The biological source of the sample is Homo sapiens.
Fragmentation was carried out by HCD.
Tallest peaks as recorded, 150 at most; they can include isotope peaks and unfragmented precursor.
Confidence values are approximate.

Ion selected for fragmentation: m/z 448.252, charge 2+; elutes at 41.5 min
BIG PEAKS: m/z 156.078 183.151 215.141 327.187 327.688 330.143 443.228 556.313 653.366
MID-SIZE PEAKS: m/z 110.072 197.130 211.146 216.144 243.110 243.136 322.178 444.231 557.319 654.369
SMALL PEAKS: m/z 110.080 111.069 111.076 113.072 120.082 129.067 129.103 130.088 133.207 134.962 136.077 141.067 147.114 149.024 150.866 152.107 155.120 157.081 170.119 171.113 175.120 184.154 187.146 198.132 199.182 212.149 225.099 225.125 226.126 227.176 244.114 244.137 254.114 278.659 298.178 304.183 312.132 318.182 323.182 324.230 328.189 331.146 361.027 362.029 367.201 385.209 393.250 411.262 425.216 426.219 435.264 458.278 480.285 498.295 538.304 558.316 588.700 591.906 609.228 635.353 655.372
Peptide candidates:
- ELPLISSH (near certain)
Calculated monoisotopic mass: 894.4811 Da; From protein: Mesoderm induction early response protein 2 (MIER2, Q8N344); Location: 479-486; Taxon: Homo sapiens; Neutral mass: 894.489 Da
Annotated peaks:
y1 156.078
y2 243.110
y3 330.143
y4 443.228
y5 556.313
y5++ 278.659
y6 653.366
y6++ 327.187
b2 243.136
y2-H2O 225.099
y3-H2O 312.132
y4-H2O 425.216
y5-H2O 538.304
y6-H2O 635.353
y6-H2O++ 318.182
b2-H2O 225.125
b3-H2O 322.178
b4-H2O 435.264
a2 215.141
internal LP-CO 183.151
internal LI-CO 199.182
internal LP 211.146
internal LI 227.176
internal LPL 324.230
internal PLIS 411.262
internal PLISS 498.295
imm(H) 110.072
imm(H) M+1 111.076
y1 M+1 157.081
internal LP-CO M+1 184.154
internal LP M+1 212.149
a2 M+1 216.144
b2-H2O M+1 226.126
y2 M+1 244.114
b2 M+1 244.137
b3-H2O M+1 323.182
y6++ M+1 327.688
y6++ M+2 328.189
y3 M+1 331.146
y4-H2O M+1 426.219
y4 M+1 444.231
y5 M+1 557.319
y6 M+1 654.369
y6 M+2 655.372